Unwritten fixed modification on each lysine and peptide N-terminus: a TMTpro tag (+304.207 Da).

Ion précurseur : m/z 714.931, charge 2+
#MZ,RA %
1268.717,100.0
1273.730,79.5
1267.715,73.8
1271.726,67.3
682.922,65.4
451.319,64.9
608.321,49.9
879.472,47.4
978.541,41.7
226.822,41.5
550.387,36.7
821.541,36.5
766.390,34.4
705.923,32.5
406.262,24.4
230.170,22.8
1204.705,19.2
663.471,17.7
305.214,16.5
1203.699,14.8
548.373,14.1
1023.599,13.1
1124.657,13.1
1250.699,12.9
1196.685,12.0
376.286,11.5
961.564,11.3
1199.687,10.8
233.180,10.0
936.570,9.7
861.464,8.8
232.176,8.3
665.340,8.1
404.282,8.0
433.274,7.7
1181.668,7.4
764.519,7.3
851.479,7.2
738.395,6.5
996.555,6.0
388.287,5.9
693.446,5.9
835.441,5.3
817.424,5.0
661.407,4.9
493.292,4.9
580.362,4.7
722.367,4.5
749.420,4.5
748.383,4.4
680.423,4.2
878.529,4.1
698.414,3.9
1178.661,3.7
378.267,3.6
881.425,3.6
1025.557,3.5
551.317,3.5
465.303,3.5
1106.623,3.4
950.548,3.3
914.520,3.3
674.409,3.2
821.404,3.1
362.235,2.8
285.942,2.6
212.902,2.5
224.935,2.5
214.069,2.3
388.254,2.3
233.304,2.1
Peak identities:
y1 +K 451.319
y2 +V 550.387
y3 +L 663.471
y4 +T 764.519
y5 +G 821.541
y6 +D 936.570
y7 +S 1023.599
b1 +T 406.262
b2 +S 493.292
b3 +D 608.321
b4 +G 665.340
b5 +T 766.390
b6 +L 879.472
b7 +V 978.541
b5-H2O 748.383
b6-H2O 861.464
a1 378.267
a2 465.303
a5 738.395
a6 851.479
a7 950.548
precursor-H2O²⁺ 705.923
whole tag 305.214
Proposed sequence: TSDGTLVK
Confidence: 0.50
Also possible: TSDGTIVK 0.50
The sequence fits with Ile and with Leu.
Precursor neutral mass: 1427.847 Da

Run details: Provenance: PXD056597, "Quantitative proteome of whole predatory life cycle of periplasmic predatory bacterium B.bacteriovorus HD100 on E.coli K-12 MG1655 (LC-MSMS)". The sample comes from Bdellovibrio bacteriovorus HD100. Experimental condition: strain: HD100 and K-12 MG1655; material: cell pellet; genotype: wild type; medium: Ca/HEPES buffer. Proteins were cut into peptides with trypsin. MS/MS acquired on Orbitrap Fusion Lumos.